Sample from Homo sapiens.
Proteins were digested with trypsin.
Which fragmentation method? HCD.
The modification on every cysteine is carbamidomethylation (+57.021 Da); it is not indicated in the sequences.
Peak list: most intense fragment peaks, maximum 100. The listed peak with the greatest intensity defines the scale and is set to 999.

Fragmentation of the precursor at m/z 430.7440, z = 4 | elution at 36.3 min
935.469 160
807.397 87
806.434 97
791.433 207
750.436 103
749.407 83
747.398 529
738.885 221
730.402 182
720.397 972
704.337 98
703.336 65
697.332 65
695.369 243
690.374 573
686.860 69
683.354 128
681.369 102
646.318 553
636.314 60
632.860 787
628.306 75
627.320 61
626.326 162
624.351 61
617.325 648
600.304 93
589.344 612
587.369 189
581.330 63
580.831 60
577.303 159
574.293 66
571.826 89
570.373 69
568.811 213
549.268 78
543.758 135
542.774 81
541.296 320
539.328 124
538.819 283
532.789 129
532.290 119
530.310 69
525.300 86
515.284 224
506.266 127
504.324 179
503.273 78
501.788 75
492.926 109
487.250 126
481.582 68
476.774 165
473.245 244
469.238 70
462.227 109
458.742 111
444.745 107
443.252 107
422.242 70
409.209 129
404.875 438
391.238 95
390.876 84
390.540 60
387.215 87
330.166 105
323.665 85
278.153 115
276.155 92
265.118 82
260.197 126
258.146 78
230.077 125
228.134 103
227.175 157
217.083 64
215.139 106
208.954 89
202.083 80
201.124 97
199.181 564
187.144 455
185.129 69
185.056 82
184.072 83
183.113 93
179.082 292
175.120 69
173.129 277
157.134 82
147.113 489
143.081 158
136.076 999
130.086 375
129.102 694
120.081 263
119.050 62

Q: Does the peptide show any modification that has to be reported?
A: No modifications to list.

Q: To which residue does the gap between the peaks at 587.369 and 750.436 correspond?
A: The gap comes to 163.067. The residue that fits is tyrosine (Y), residue mass 163.063.

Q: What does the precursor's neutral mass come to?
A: Applying (m/z − 1.00728) × 4 yields 1718.947 Da.

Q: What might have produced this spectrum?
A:
- LLNDSTGRIYQRVGK, probability 99%

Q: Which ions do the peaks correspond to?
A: 147.11 = y(1) | 587.37 = y(5) | 750.44 = y(6) | 538.82 = y(9)^2 | 589.34 = y(10)^2 | 632.86 = y(11)^2 | 422.24 = y(11)^3 | 690.37 = y(12)^2 | 747.40 = y(13)^2 | 227.18 = b(2) | 129.10 = y(1)-H2O | 130.09 = y(1)-NH3 | 530.31 = y(9)-NH3^2 | 580.83 = y(10)-NH3^2 | 624.35 = y(11)-NH3^2 | 681.37 = y(12)-H2O^2 | 738.89 = y(13)-NH3^2 | 199.18 = a(2) | 136.08 = immonium Y | 581.33 = y(10)-NH3^2 M+1

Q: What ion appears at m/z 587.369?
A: The m/z 587.369 peak is y(5), meaning the last 5 residues (QRVGK), charge 1+.

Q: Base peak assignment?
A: Identity of m/z 136.076: immonium Y - the immonium ion of tyrosine.

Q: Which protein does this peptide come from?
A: BEN domain-containing protein 7 (BEND7, Q8N7W2), residues 65 to 79.

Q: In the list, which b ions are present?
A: b2.